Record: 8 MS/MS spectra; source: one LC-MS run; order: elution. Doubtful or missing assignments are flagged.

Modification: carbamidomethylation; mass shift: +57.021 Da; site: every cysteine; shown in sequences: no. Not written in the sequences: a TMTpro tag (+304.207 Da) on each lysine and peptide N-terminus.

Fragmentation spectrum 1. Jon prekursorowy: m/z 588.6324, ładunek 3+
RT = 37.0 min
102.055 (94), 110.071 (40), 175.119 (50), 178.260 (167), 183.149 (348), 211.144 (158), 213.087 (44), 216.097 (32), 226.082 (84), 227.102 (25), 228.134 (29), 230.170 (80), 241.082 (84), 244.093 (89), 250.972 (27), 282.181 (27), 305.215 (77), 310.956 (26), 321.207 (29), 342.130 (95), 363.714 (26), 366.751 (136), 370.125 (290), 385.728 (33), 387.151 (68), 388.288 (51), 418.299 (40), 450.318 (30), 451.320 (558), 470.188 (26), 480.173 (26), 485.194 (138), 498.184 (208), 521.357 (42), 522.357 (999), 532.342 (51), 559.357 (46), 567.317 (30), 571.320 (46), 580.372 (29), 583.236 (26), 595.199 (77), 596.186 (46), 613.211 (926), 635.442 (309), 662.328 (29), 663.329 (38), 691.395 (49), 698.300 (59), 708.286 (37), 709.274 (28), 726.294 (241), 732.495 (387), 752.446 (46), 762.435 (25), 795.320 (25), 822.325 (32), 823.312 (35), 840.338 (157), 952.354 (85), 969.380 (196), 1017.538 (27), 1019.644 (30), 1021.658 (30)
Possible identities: none found

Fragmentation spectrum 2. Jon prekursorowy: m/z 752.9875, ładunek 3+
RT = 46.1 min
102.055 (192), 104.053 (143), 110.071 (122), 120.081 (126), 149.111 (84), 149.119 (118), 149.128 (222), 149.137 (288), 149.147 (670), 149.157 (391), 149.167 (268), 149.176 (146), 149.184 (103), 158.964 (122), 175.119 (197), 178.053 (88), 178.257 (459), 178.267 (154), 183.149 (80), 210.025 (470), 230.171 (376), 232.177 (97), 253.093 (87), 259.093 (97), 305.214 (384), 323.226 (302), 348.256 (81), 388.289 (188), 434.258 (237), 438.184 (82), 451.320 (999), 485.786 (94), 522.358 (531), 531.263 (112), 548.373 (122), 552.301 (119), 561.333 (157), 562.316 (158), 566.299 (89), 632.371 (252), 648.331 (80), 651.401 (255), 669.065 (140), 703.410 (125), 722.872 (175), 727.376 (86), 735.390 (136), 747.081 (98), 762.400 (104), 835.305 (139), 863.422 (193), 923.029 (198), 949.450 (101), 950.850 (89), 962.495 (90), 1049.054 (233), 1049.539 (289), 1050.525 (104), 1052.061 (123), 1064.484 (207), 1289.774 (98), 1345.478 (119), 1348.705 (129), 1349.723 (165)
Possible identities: not identified

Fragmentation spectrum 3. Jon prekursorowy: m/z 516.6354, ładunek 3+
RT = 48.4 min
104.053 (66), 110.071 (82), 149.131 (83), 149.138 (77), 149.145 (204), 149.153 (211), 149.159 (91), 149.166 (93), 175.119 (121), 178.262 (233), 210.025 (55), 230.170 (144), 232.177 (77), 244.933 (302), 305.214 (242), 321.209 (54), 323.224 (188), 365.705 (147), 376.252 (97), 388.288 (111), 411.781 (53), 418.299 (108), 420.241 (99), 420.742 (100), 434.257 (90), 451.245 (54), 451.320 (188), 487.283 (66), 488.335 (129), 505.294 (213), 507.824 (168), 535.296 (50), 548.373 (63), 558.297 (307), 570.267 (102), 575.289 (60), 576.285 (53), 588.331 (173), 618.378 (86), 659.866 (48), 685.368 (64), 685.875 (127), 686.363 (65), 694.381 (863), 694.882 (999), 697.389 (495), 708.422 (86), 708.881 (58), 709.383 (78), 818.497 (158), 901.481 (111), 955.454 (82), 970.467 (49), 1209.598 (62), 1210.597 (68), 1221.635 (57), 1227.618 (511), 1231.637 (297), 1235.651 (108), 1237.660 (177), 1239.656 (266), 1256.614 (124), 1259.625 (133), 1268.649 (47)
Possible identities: unknown

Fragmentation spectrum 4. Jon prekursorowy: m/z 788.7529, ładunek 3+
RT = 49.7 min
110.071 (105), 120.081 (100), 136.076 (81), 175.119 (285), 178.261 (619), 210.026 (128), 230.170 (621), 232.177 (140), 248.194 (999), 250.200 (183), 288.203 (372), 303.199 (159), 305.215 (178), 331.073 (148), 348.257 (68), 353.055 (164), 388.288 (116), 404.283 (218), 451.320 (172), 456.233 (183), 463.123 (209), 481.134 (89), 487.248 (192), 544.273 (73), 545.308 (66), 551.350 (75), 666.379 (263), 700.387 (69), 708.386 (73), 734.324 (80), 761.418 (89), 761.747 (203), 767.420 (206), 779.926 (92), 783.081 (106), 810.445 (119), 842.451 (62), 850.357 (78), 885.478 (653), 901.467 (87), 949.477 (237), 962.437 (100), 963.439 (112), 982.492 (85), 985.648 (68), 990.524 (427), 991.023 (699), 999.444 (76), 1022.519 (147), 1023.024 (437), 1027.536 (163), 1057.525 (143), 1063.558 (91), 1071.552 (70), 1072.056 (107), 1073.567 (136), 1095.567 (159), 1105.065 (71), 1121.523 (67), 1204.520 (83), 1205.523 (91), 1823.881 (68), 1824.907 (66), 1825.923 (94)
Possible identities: unknown

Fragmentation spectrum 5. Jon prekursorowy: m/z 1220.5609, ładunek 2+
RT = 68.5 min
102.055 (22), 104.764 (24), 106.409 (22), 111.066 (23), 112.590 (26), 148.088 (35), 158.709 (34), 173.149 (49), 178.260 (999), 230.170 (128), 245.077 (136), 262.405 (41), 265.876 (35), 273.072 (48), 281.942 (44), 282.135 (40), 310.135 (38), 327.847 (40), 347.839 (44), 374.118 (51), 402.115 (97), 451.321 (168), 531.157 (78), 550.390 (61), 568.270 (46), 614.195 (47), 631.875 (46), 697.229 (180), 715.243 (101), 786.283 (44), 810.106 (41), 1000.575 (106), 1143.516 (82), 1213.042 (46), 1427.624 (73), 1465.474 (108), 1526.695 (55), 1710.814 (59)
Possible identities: no confident match

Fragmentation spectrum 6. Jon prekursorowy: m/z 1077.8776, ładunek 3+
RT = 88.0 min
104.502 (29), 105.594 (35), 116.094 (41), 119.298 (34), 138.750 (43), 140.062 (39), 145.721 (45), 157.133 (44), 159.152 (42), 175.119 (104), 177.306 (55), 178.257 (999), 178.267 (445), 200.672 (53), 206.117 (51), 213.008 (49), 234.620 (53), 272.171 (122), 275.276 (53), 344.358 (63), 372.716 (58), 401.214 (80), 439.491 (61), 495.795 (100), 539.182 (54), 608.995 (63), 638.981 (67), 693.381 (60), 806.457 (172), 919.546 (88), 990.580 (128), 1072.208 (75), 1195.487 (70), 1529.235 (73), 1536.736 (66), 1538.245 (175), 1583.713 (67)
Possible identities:
1) TSAELLAVEQELAQEEEEEELRPER | 0.90
Formula: C130[13C]7H224N34[15N]2O53
Calculated mass: 3230.6115 Da
Order taken from the database: T1-E4, V8-R22, P23-E24
Interpreted peaks: {"y1+": 175.119, "y3+": 401.214, "b4+": 693.381, "b5+": 806.457, "b6+": 919.546, "b7+": 990.580, "p-NH3+++": 1072.208}

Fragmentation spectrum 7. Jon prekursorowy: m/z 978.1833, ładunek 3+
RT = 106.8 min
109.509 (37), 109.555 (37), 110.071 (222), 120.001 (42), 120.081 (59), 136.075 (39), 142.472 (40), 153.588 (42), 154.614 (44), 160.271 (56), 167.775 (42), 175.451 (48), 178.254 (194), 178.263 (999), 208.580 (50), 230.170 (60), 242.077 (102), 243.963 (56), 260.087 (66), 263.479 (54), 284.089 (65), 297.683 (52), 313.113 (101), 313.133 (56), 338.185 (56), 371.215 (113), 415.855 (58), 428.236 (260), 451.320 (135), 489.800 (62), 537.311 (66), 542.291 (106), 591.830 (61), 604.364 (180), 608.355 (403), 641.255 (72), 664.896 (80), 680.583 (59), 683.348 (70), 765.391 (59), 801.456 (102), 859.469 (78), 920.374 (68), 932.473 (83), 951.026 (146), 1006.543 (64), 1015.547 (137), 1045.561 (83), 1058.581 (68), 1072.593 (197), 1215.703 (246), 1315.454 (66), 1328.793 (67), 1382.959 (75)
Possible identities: none found

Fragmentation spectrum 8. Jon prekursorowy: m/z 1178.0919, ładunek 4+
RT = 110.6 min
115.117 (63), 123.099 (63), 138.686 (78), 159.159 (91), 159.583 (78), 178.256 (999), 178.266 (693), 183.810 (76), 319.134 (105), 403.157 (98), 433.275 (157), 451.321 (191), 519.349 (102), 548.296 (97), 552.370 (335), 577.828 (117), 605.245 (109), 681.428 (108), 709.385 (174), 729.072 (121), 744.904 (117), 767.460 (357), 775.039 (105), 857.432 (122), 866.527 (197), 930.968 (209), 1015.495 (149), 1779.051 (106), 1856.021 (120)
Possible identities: none found

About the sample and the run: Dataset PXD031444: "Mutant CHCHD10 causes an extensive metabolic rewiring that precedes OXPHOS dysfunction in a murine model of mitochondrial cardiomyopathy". This one is from Mus musculus. Sample details: material: heart. Protease for the digest: trypsin. Acquisition: HCD on Orbitrap Fusion Lumos.